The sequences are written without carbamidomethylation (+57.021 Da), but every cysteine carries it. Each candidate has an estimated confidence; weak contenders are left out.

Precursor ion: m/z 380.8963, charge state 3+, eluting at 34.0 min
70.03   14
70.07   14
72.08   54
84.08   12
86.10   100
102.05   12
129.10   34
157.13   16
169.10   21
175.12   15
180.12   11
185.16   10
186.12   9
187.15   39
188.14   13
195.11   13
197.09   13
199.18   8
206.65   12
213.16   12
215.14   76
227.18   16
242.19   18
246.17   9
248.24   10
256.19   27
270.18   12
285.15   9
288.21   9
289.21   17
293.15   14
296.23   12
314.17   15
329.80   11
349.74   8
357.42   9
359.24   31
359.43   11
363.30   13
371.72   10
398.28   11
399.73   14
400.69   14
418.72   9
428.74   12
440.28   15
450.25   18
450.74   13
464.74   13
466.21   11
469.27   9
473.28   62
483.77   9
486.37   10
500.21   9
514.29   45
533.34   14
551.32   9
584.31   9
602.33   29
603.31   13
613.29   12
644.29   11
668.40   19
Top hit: LKTPVENALR (prob. 99%)
PTMs: none
Molecular formula: C50H89N15O15
Theoretical neutral mass: 1139.6663 Da
Share of listed intensity explained: 44%
Backbone bonds with an ion: 9 of 9
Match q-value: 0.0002
Stretches of unproven order: none
Fragment ions:
* 70.07 = immonium P
* 72.08 = immonium V
* 84.08 = immonium K-NH3
* 86.10 = immonium L/I
* 102.05 = immonium E
* 175.12 = y1
* 180.12 = y3 2+
* 242.19 = b2
* 270.18 = b5 2+
* 288.21 = y2
* 359.24 = y3
* 399.73 = y7 2+
* 418.72 = b8-NH3 2+
* 440.28 = b4
* 450.25 = y8 2+
* 473.28 = y4
* 514.29 = y9 2+
* 584.31 = y5-H2O
* 602.33 = y5
* 668.40 = b6

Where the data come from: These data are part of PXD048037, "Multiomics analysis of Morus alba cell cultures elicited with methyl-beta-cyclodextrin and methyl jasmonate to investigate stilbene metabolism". Species sampled: Morus alba. Morus alba cell suspension cultures were elicited with methyl-beta-cyclodextrin plus methyl jasmonate to study stilbene biosynthesis. Elicited and control cultures were sampled over a time course, and label-free proteomics was run at 24, 48 and 72 hours alongside RNA-seq used to reannotate the genome. The sample: material: suspension culture cells; extract: total protein, phenol extraction, tryptic digest; time: 72 h. Cleaved with trypsin. The spectra come from 6550 iFunnel Q-TOF LC/MS, and fragmentation was by CID.